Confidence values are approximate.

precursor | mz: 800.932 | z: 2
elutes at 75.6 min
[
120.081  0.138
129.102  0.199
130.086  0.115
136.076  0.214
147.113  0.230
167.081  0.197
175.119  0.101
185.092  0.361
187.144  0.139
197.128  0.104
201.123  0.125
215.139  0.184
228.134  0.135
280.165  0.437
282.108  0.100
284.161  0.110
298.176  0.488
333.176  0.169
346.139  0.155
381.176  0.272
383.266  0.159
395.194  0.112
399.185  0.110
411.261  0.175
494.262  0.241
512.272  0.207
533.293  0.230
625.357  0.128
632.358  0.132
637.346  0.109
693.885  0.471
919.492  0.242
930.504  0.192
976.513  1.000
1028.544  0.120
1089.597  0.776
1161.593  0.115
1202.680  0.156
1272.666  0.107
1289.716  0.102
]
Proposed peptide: VDPSIIGGMVVSIADK
Probability: 99%
PTMs: none; Formula: C70H121N17O23S; Matched intensity: 77%; Bonds covered: 10 of 15; Protein: Oligomycin sensitivity conferral protein (PSYICH_LOCUS4849, A0A9P0CPJ2)
Peak identities:
147.113	y1
333.176	y3
533.293	y5
632.358	y6
919.492	y9
976.513	y10
1089.597	y11
1202.680	y12
1289.716	y13
693.885	y14++
399.185	b4
512.272	b5
625.357	b6
129.102	y1-H2O
130.086	y1-NH3
381.176	b4-H2O
494.262	b5-H2O
284.161	a3
167.081	int PS-H2O
185.092	int PS
201.123	int SI
228.134	int IGG
280.165	int PSI-H2O
298.176	int PSI
411.261	int PSII

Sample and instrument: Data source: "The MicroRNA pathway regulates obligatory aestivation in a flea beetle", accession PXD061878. Sample: Psylliodes chrysocephalus. Recorded for this sample: material: whole body, adult females (pool of 4). The protease used was trypsin. These are HCD spectra acquired on Q Exactive.